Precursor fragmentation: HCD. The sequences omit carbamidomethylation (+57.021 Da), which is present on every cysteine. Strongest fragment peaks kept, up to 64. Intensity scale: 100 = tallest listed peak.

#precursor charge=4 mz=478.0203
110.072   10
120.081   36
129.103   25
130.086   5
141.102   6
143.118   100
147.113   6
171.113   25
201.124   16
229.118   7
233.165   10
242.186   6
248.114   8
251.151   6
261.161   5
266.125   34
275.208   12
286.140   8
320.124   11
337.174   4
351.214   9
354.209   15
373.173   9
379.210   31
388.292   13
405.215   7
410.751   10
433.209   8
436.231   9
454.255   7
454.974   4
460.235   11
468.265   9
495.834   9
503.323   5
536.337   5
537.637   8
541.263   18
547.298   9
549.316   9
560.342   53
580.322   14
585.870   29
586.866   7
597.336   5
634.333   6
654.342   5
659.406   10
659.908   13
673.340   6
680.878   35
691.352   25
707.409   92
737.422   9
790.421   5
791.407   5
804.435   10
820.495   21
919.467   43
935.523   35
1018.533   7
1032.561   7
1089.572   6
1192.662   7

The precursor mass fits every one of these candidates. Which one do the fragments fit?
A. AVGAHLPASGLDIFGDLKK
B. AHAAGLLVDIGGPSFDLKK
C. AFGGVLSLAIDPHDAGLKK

Answer: A
Matched fragment ions of the b and y series: 22 for A, 5 for B and 4 for C.

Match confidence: high, 99%
Peak assignments:
imm(H) 110.072
imm(F) 120.081
y(1)-H2O 129.103
y(1)-NH3 130.086
a(2) 143.118
y(1) 147.113
b(2) 171.113
internal-LD-CO 201.124
internal-LD 229.118
internal-IF-CO 233.165
internal-LK 242.186
internal-HL 251.151
internal-IF 261.161
internal-GAH 266.125
y(2) 275.208
internal-GLD 286.140
internal-FGD 320.124
y(6)^2 354.209
internal-SGLD 373.173
internal-GAHL 379.210
y(3) 388.292
y(7)^2 410.751
internal-DIFG 433.209
b(5) 436.231
y(13)^3 454.255
y(8)^2 468.265
y(4) 503.323
y(15)^3 537.637
internal-PASGLD 541.263
b(6) 549.316
y(5) 560.342
y(17)^3 580.322
y(13)^2 680.878
y(6) 707.409
y(14)^2 737.422
b(9) 804.435
y(7) 820.495
y(8) 935.523
b(12) 1089.572
y(11) 1192.662